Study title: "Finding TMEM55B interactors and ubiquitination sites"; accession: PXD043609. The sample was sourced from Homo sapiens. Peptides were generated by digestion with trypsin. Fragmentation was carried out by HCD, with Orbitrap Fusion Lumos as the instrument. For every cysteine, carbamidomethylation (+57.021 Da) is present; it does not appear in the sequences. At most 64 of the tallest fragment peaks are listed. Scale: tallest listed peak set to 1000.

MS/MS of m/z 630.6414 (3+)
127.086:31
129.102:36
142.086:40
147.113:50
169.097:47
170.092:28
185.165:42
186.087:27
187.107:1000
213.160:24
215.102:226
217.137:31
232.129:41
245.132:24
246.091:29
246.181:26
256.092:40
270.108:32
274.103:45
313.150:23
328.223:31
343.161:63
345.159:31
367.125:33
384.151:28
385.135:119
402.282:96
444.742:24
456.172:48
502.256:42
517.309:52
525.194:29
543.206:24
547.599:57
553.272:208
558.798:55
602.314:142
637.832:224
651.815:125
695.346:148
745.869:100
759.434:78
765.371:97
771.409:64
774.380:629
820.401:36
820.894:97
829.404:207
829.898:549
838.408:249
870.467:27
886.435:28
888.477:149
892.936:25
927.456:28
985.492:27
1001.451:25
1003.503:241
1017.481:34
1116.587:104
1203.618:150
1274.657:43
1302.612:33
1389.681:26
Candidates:
1) DVQGTDASLDEELDRVK | 99%
Modifications: none; Chemical formula: C77H128N22O33; Error: +0.5 ppm; Matched intensity: 77%; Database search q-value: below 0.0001; Protein's organism: Homo sapiens
Peak identities:
- y1-H2O, 129.102
- y1, 147.113
- QG internal, 186.087
- a2, 187.107
- b2, 215.102
- y2, 246.181
- GTD-H2O internal, 256.092
- GTD internal, 274.103
- b3, 343.161
- y3, 402.282
- y7²⁺, 444.742
- y8²⁺, 502.256
- y4, 517.309
- y9²⁺, 558.798
- y10²⁺, 602.314
- y11²⁺, 637.832
- y12²⁺, 695.346
- y13²⁺, 745.869
- y6, 759.434
- y14-H2O²⁺, 765.371
- y14²⁺, 774.380
- y15-H2O²⁺, 829.404
- y15-NH3²⁺, 829.898
- y15²⁺, 838.408
- y7-H2O, 870.467
- y7, 888.477
- y8-H2O, 985.492
- y8, 1003.503
- y9, 1116.587
- y10, 1203.618
- y11, 1274.657
- y12, 1389.681